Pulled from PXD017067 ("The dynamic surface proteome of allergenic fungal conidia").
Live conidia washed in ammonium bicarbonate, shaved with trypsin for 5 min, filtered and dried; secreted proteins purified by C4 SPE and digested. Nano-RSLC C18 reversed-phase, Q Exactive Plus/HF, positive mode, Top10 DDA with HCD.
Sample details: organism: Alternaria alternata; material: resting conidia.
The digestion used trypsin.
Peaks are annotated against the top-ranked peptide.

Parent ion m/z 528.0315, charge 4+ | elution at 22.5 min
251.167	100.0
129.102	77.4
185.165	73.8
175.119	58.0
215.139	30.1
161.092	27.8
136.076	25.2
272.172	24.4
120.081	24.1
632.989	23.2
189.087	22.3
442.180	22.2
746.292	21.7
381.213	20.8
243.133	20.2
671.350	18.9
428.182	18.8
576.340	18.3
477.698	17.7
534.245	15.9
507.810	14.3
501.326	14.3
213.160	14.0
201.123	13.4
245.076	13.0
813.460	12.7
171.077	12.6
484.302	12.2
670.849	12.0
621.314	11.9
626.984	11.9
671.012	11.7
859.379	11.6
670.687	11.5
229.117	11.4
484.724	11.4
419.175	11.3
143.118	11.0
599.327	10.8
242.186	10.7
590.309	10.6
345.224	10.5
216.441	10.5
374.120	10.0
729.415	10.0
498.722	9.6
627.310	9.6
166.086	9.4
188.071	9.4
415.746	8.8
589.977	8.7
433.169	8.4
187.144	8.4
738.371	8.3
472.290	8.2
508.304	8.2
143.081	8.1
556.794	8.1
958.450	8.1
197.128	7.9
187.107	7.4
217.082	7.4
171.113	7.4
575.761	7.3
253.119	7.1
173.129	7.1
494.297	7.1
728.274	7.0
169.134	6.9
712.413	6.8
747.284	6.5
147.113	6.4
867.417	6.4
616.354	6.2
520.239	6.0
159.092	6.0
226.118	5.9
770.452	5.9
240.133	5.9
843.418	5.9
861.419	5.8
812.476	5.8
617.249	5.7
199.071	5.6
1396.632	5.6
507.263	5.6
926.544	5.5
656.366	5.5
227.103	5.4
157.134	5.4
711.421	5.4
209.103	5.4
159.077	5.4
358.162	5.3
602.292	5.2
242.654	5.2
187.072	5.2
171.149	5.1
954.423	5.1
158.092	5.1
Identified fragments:
- y1, 175.119
- y4, 501.326
- y4²⁺, 251.167
- y5, 616.354
- y7²⁺, 415.746
- y8²⁺, 472.290
- y9²⁺, 507.810
- y10²⁺, 576.340
- y15³⁺, 589.977
- y16³⁺, 632.989
- y17³⁺, 670.687
- b2, 213.160
- b7, 843.418
- b8, 958.450
- y1-NH3, 158.092
- y4-NH3, 484.302
- y4-NH3²⁺, 242.654
- y5-NH3, 599.327
- y6-H2O, 711.421
- y6-NH3, 712.413
- y7-H2O, 812.476
- y7-NH3, 813.460
- y8-NH3, 926.544
- b13-H2O²⁺, 738.371
- a2, 185.165
- y15³⁺ isotope, 590.309
Putative IDs:
#1 VIETERDDHALTIDGLRR	high
Modifications: none
Chemical formula: C88H149N29O31
Backbone bonds with an ion: 11 of 17
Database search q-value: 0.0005